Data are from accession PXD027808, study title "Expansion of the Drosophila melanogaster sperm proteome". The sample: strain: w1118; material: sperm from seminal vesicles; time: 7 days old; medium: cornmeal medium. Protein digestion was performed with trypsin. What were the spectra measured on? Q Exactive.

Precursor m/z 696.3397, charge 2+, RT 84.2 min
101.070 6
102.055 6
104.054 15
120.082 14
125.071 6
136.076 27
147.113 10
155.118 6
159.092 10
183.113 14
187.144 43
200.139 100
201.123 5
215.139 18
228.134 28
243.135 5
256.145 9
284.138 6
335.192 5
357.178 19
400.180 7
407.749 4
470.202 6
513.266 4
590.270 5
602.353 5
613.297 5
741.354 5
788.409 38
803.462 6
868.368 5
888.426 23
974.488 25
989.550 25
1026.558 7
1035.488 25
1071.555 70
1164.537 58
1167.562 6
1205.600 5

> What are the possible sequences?
NIEFFQFMTSK 99%

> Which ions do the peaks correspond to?
- 200.139: a2+
- 1164.537: y9+
- 228.134: b2+
- 1035.488: y8+
- 888.426: y7+
- 357.178: b3+
- 215.139: int IE-CO
- 104.054: imm M
- 120.082: imm F
- 147.113: y1+
- 102.055: imm E
- 101.070: imm Q
- 741.354: y6+
- 613.297: y5+
- 243.135: int IE
- 335.192: y3+

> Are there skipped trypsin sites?
None were missed.